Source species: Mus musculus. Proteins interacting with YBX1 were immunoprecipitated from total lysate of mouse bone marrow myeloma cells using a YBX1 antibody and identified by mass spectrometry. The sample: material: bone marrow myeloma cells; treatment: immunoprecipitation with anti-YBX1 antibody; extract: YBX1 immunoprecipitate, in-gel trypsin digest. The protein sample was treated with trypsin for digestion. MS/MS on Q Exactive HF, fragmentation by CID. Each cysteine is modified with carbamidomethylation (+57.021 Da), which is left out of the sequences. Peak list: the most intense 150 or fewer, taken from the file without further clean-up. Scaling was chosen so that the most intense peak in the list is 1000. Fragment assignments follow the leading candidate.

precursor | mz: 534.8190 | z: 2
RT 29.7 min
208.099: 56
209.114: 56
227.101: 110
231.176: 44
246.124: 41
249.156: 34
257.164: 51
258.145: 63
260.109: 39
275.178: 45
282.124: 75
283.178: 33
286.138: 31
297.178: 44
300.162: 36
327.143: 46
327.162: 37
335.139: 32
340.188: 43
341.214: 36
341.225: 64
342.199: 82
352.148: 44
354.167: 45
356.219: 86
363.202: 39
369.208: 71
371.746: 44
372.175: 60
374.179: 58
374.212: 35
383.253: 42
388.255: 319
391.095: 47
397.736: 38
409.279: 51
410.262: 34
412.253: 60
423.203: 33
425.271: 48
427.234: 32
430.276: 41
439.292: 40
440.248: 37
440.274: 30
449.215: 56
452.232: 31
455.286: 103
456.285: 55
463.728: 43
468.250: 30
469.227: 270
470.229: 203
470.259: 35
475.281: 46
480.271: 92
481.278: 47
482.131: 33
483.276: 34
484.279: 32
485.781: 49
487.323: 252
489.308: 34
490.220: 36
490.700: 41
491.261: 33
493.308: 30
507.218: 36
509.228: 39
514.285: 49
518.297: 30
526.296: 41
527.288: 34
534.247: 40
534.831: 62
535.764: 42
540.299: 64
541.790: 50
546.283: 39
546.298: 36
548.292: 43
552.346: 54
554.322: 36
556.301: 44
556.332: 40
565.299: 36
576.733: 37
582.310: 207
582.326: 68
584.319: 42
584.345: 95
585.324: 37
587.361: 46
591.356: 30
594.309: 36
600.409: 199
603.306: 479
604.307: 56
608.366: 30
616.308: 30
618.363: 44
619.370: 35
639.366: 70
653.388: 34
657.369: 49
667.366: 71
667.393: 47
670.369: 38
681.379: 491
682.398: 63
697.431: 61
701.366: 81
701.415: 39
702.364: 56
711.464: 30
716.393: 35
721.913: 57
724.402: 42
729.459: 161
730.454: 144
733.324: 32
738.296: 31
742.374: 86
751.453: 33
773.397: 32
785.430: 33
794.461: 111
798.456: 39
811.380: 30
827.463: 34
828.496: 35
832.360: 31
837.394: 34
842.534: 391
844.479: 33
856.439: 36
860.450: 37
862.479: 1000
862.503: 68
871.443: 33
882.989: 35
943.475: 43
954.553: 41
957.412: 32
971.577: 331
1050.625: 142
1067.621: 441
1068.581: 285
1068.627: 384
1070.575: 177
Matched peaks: y3 = 388.255; y4 = 487.323; y5 = 600.409; y6 = 729.459; y7 = 842.534; y8 = 971.577; b2 = 227.101; b3 = 340.188; b4 = 469.227; b5 = 582.310; b6 = 681.379; b7 = 794.461; y2-17 = 258.145; y6-18^2+ = 356.219; y8-17 = 954.553; a5 = 554.322; a6 = 653.388; precursor-17^2+ = 526.296; precursor = 1068.627; int(EIV) = 342.199; int(ELE-18) = 354.167; int(ELE) = 372.175; int(LEIV) = 455.286; int(LEIV) isotope = 456.285
Candidates, best first: {"PELEIVLQK": 0.99}
Elemental formula: C49H85N11O15 | Error: +0.7 ppm | Matched intensity: 33% | Cleavages seen: 7 of 8 | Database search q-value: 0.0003 | Protein match: Elongator complex protein 1 (Elp1, Q7TT37) | Protein's organism: Mus musculus | Peptide ends: one end was not made by the enzyme | Residues the ladder does not order: Q8-K9